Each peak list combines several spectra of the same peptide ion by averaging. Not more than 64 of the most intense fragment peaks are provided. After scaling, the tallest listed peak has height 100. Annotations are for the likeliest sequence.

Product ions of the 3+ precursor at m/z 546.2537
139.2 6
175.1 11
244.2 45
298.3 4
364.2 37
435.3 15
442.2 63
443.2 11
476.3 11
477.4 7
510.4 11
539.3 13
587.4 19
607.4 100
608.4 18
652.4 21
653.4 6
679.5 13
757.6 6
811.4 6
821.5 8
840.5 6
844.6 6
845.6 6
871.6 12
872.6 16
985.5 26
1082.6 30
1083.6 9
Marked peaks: 244.2 y2, 510.4 y4, 607.4 y5, 985.5 y8, 1082.6 y9, 442.2 b3, 652.4 b5, 364.2 y3-NH3, 821.5 y7-NH3, 443.2 b3 iso1, 608.4 y5 iso1, 653.4 b5 iso1, 1083.6 y9 iso1
Top hit: YYDLPFC[Carbamidomethyl]APEHPK, probability 0.99
Modifications: carbamidomethylation on C7
Molecular formula: C77H105N17O21S
Share of listed intensity explained: 71%
Backbone bonds with an ion: 6 of 12

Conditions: Sample source (organism): Zea mays. Ions fragmented via HCD. Fragment tolerance: 0.5 m/z.